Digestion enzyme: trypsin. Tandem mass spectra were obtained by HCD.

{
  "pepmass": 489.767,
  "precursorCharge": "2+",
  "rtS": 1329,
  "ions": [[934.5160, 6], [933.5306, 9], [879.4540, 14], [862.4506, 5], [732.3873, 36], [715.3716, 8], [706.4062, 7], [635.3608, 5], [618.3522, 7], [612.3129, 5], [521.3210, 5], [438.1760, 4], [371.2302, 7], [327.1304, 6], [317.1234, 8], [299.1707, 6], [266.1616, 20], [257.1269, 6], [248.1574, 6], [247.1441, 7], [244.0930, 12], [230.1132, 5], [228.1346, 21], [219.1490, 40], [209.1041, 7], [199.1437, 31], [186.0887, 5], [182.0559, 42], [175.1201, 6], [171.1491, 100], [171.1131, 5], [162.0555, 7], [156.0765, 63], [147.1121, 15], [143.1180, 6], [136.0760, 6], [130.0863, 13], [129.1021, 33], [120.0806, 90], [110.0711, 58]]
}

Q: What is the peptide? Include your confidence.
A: VFNETQLK, 99%

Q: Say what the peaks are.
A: 120.08 imm. F, 129.10 y1-H2O+, 130.09 y1-NH3+, 147.11 y1+, 219.15 a2+, 247.14 b2+, 371.23 y3-NH3+, 618.35 y5+, 732.39 y6+, 879.45 y7+